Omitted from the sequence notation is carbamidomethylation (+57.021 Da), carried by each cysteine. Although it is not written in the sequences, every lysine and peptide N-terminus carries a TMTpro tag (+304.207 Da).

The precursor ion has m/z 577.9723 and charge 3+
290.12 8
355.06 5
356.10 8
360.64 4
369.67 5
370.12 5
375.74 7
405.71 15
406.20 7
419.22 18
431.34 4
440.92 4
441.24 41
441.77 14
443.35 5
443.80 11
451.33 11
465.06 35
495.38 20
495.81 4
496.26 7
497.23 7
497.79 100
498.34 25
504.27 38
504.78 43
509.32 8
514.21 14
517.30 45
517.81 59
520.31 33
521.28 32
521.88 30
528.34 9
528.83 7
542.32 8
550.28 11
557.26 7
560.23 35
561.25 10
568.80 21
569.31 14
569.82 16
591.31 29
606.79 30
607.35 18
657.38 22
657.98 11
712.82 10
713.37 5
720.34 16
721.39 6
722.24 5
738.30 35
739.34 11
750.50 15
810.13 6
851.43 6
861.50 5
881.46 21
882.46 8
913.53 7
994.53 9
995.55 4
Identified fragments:
y6	738.30
y4	520.31
b8²⁺	606.79
y5	591.31
b9²⁺	657.38
b5	881.46
y3	419.22
y6-H2O	720.34
b6	994.53
b5 13C	882.46
y2	290.12
y9²⁺	497.23
b1	406.20
y7	851.43
y6²⁺	369.67
b6 13C	995.55
Putative peptide: TWFAALFATEDR
Est. probability: 99%
Modified residues: only the fixed ones
Molecular formula: C75[13C]7H119N17[15N]2O22
Monoisotopic mass: 1730.8953 Da
Precursor error: -0.1 ppm
Share of listed intensity explained: 24%
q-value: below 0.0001
From protein: enoyl-CoA hydratase (KY5_5599, A0A291QGH4)
Location: 226-237

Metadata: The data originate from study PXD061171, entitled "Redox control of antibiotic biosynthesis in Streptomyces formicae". Sample species: Streptomyces formicae. The sample: material: whole-cell biomass; medium: SFM agar; time: 5 days growth. Digestion was done with trypsin. Peptides were fragmented with CID and the spectra were recorded on Orbitrap Eclipse. Low-resolution MS/MS; allow 0.5 m/z on fragment masses.